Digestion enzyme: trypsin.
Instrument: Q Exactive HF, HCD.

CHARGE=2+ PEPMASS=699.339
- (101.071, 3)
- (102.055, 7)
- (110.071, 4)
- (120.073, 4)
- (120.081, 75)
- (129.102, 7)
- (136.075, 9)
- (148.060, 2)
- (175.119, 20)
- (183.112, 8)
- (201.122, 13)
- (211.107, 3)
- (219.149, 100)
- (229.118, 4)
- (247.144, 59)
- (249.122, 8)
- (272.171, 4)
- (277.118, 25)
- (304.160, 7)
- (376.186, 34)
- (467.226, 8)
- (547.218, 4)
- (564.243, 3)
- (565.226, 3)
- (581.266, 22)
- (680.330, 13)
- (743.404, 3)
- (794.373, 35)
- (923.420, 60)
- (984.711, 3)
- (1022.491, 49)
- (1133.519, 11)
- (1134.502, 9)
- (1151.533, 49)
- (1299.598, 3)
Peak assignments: y1 +R 175.119; y2 +E 304.160; y3 +Y 467.226; y4 +N 581.266; y5 +V 680.330; y6 +N 794.373; y7 +E 923.420; y8 +V 1022.491; y9 +E 1151.533; b2 +VF 247.144; b3 +E 376.186; y4-NH3 564.243; y9-H2O 1133.519; y9-NH3 1134.502; a2 219.149; int(EV-CO) 201.122; int(EV-H2O) 211.107; int(EV) 229.118; int(FE-CO) 249.122; int(FE) 277.118; imm E 102.055; imm F 120.081; imm Y 136.075
Peptide call: VFEVENVNYER - 99%
Modified residues: none; Calculated mass: 1396.6623 Da; Matched intensity: 93%; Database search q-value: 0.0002; Neutral mass: 1396.663 Da; Order not fixed by the main ion series: V1-F2